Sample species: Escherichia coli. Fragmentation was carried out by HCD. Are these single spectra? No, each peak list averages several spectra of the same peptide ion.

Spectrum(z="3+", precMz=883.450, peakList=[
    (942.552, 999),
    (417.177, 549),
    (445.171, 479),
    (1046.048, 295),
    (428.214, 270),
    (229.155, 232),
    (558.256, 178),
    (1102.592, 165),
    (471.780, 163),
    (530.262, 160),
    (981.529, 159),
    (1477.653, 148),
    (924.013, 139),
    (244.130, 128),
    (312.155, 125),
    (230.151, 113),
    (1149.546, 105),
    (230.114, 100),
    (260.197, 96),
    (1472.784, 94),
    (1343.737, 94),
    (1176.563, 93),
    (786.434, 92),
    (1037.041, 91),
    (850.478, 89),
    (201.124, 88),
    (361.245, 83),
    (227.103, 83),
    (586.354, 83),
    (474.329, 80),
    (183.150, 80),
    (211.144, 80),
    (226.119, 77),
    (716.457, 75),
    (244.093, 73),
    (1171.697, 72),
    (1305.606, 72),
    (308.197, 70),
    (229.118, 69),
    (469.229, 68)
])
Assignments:
| m/z | ion |
|---|---|
| 942.552 | y8 |
| 417.177 | a4 |
| 445.171 | b4 |
| 1046.048 | y18^2+ |
| 229.155 | y4-NH3^2+ |
| 558.256 | b5 |
| 1102.592 | y19^2+ |
| 471.780 | y8^2+ |
| 530.262 | a5 |
| 981.529 | y17^2+ |
| 1477.653 | b13 |
| 924.013 | y16^2+ |
| 230.151 | int TK |
| 260.197 | y2 |
| 1472.784 | y13 |
| 1343.737 | y12 |
| 1176.563 | b10 |
| 786.434 | y14^2+ |
| 1037.041 | y18-H2O^2+ |
| 850.478 | y15^2+ |
| 201.124 | int VE-CO |
| 361.245 | y3 |
| 227.103 | int PE |
| 586.354 | y10^2+ |
| 474.329 | y4 |
| 716.457 | y6 |
| 1171.697 | y10 |
| 1305.606 | b11 |
| 229.118 | int VE |
| 469.229 | int PELE |
Potential peptides:
1) E(-18.01)EGFIEDFKVEGDTKPELELTLK (prob. 0.99)
Mods: cyclisation to pyroglutamate on E1; Elemental formula: C120H186N26O41; Theoretical neutral mass: 2647.3269 Da; Share of listed intensity explained: 82%; Source protein: Small ribosomal subunit protein uS8 (rpsH, P0A7W7); Location: 42-64; Order not shown by the fragments: E1-F4, G12-D13, T14-K15, P16-E17, L18-E19, L22-K23